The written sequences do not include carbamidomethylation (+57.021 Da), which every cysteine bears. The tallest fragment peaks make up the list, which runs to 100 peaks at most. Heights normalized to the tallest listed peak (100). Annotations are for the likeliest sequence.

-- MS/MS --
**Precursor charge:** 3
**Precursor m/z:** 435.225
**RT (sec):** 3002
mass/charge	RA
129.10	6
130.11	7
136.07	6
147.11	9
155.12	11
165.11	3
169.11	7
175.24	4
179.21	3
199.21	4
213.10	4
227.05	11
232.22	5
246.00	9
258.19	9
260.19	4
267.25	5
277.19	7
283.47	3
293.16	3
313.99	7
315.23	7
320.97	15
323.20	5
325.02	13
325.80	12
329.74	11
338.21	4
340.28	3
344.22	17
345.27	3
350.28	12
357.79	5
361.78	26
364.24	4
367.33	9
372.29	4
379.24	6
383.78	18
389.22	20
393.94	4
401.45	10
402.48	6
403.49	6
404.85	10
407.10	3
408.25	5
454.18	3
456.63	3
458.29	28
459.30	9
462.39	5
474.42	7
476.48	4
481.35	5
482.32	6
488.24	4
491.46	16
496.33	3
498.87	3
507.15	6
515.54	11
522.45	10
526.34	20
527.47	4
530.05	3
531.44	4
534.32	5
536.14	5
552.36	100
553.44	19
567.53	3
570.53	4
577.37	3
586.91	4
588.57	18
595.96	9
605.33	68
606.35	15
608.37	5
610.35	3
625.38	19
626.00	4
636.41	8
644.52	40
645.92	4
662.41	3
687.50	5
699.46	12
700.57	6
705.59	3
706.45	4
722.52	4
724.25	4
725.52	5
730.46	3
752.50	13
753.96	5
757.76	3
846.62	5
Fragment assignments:
147.11	y1 +K
389.22	y3 +NK
552.36	y4 +Y
699.46	y5 +F
350.28	y5²⁺
605.33	b4
752.50	b5 +F
515.54	b7²⁺ +YN
258.19	y2-NH3
458.29	b3 or b6²⁺
136.07	Y immonium
553.44	y4 M+1
606.35	b4 M+1
700.57	y5 M+1
Best match: (+27.99)-RLCFFYNKK 0.85; none of these 0.15
Modified residues: formylation on the N-terminus | Elemental formula: C61H90N16O14S | Bonds covered: 5 of 8 | Protein match: Afamin (AFM, P43652) | Residues: 122-130 | Organism: Homo sapiens | Order not shown by the fragments: R1-F4

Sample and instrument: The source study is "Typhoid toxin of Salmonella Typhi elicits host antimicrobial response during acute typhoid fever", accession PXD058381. Species sampled: Homo sapiens. Sample details: material: blood plasma, immunodepleted of 14 abundant proteins. The proteins were cleaved with trypsin. The instrument was LTQ Orbitrap Elite, and the fragmentation method was CID. Low-resolution MS/MS; allow 0.5 m/z on fragment masses.